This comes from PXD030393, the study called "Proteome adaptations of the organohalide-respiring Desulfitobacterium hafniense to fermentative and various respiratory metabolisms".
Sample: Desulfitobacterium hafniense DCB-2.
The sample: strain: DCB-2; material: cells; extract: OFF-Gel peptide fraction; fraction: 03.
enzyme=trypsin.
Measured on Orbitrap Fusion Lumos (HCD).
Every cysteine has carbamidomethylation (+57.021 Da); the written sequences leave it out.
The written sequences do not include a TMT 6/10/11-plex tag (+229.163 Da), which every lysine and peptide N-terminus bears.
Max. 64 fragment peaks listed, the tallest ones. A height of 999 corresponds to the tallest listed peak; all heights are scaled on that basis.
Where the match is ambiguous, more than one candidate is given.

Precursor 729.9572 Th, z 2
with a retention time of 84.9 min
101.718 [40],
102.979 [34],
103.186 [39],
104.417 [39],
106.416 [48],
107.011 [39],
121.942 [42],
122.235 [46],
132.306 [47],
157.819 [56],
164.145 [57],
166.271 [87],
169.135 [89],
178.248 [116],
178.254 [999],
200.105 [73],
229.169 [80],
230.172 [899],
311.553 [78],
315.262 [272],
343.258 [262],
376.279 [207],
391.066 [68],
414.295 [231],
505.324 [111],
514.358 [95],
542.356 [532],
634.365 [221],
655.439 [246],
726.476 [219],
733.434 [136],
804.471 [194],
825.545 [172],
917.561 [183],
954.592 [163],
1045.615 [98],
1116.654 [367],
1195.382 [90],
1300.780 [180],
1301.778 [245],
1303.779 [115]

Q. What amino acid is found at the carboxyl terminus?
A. Lysine (K).

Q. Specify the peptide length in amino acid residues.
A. Peptide length = 9 residues.

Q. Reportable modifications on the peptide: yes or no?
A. Nope.

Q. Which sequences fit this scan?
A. IAQIAVEEK
Confidence: 0.99

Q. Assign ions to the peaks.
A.
ion	m/z
intact tag	230.172
b3	542.356
y8	1116.654
a1	315.262
b1	343.258
b4	655.439
b2	414.295
y3	634.365
b5	726.476
y1	376.279
y5	804.471
y6	917.561
b6	825.545
b7	954.592
y4	733.434
y2	505.324
y7	1045.615
a3	514.358
AQ internal	200.105

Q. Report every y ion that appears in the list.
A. y1, y2, y3, y4, y5, y6, y7 and y8.

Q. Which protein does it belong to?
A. Xylose isomerase domain protein TIM barrel (Dhaf_3723, B8FRH9), residues 52 to 60.

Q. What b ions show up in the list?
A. b1, b2, b3, b4, b5, b6 and b7.

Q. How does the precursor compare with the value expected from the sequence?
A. Since the calculated m/z is 729.9502, the error works out to +9.5 ppm.